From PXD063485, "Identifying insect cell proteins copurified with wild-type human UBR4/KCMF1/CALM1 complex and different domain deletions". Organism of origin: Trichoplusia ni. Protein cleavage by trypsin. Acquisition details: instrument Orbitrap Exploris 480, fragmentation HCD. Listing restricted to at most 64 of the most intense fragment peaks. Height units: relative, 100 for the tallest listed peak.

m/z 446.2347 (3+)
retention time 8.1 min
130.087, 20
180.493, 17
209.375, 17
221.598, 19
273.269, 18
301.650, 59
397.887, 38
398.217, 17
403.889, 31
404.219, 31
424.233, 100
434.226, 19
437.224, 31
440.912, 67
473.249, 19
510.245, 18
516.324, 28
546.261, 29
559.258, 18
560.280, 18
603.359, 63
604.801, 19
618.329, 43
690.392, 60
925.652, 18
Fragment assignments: [(516.32, "y4"), (603.36, "y5"), (690.39, "y6"), (618.33, "y11++"), (473.25, "b4"), (560.28, "b5"), (546.26, "b10++"), (130.09, "y1-NH3")]
Top candidate: TSRQSSSSNRVK
Assignment confidence: 99%
Alternative assignments: nothing close
PTMs: none
Intensity explained: 34%
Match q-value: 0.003
Stretches of unproven order: S2-Q4, N9-R10, V11-K12